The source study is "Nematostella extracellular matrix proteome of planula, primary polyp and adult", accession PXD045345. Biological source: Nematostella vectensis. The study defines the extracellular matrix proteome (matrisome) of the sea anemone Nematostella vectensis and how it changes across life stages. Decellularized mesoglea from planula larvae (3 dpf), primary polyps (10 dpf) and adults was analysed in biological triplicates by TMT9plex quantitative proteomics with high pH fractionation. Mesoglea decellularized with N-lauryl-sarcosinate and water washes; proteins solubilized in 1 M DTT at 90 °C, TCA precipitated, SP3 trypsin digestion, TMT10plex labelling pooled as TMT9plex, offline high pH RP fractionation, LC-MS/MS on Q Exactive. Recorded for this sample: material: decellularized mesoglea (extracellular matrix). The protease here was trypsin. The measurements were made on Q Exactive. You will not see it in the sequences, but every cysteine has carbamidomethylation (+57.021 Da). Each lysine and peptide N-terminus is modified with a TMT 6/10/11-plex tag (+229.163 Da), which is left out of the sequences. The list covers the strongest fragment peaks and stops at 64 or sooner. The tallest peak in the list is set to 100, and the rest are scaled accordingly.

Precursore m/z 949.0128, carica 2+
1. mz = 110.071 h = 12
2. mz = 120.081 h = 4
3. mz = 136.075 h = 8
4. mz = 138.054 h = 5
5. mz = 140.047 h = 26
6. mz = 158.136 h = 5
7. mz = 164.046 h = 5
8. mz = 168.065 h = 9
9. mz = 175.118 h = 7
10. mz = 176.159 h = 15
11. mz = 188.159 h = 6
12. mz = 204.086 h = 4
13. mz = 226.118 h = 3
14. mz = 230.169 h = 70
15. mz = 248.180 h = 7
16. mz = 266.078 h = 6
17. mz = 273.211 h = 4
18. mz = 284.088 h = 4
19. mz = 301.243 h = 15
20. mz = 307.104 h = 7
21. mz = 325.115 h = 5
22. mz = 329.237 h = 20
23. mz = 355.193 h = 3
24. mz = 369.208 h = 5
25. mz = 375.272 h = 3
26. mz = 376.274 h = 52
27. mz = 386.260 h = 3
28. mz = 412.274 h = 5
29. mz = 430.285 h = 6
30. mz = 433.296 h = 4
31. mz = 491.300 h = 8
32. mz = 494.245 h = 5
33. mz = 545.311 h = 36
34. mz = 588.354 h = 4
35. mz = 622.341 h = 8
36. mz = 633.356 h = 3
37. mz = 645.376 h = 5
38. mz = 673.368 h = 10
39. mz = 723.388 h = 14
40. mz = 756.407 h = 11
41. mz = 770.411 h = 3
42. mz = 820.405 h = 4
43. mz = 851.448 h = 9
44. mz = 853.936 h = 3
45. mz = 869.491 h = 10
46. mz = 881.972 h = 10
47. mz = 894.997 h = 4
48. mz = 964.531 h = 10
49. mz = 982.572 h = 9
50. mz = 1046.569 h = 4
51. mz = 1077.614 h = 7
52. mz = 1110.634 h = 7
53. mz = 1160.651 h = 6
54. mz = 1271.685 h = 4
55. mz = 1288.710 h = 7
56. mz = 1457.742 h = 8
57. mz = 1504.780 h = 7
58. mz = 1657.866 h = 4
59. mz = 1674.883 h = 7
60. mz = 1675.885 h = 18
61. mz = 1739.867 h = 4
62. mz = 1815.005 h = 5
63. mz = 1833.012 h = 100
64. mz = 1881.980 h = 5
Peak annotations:
376.27: y1
491.30: y2
622.34: y3
723.39: y4
851.45: y5
964.53: y6
1077.61: y7
329.24: b1
430.29: b2
545.31: b3
673.37: b4
820.41: b5
1046.57: b7
1160.65: y8-CH4SO
1288.71: y9-CH4SO
1504.78: y11-CH4SO
412.27: b2-H2O
756.41: b5-CH4SO
869.49: b6-CH4SO
982.57: b7-CH4SO
1110.63: b8-CH4SO
1457.74: b11-CH4SO
301.24: a1
645.38: a4
230.17: tag ion
Sequence: VTDQM[Oxidation]LLQTMDK - 99%
Mass error: +0.4 ppm
Share of listed intensity explained: 51%
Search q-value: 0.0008
Protein: Uncharacterized protein (NEMVEDRAFT_v1g91061, A7RRW9)
Organism: Nematostella vectensis
Order not shown by the fragments: none